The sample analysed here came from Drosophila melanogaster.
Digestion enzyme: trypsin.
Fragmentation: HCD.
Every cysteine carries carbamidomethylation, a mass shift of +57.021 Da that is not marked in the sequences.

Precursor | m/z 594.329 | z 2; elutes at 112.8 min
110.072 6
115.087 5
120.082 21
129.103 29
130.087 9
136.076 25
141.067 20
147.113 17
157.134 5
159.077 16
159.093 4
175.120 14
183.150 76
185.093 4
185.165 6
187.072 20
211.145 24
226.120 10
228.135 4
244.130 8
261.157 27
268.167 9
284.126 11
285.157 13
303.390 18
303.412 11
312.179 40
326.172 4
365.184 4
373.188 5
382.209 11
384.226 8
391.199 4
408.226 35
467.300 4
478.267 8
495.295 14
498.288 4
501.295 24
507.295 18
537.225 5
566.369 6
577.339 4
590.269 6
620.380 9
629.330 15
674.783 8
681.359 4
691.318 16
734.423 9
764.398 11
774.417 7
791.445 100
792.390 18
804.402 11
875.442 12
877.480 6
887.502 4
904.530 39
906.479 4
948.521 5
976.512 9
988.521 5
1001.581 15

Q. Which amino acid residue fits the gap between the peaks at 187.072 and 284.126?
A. The difference is 97.054, which corresponds to proline (P), residue mass 97.053.

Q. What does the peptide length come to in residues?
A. It contains 11 residues.

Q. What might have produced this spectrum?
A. ADPLGNLVFNK
Est. probability: 99%

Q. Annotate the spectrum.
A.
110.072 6 ?
115.087 5 ?
120.082 21 immonium F
129.103 29 y1-H2O
130.087 9 y1-NH3
136.076 25 ?
141.067 20 ?
147.113 17 y1
157.134 5 ?
159.077 16 a2
159.093 4 ?
175.120 14 ?
183.150 76 int(PL-CO)
185.093 4 ?
185.165 6 ?
187.072 20 b2
211.145 24 int(PL)
226.120 10 ?
228.135 4 int(NL)
244.130 8 y2-NH3
261.157 27 y2
268.167 9 int(PLG)
284.126 11 b3
285.157 13 int(LGN)
303.390 18 ?
303.412 11 ?
312.179 40 ?
326.172 4 int(DPL)
365.184 4 ?
373.188 5 ?
382.209 11 int(PLGN)
384.226 8 int(GNLV)
391.199 4 y3-NH3
408.226 35 y3
467.300 4 ?
478.267 8 ?
495.295 14 int(PLGNL)
498.288 4 ?
501.295 24 y9^2
507.295 18 y4
537.225 5 ?
566.369 6 ?
577.339 4 ?
590.269 6 ?
620.380 9 y5
629.330 15 ?
674.783 8 ?
681.359 4 b7
691.318 16 ?
734.423 9 y6
764.398 11 ?
774.417 7 y7-NH3
791.445 100 y7
792.390 18 ?
804.402 11 ?
875.442 12 ?
877.480 6 ?
887.502 4 y8-NH3
904.530 39 y8
906.479 4 ?
948.521 5 ?
976.512 9 ?
988.521 5 ?
1001.581 15 y9
Probably mixed in: IRPMMYIALTYDHR (3+), giving y1 = 175.120 | y2 = 312.179 | b4 = 498.288 | y4 = 590.269 | b5 = 629.330 | y5 = 691.318 | b6 = 792.390 | y6 = 804.402 | y7 = 875.442 | b8 = 976.512 | y8 = 988.521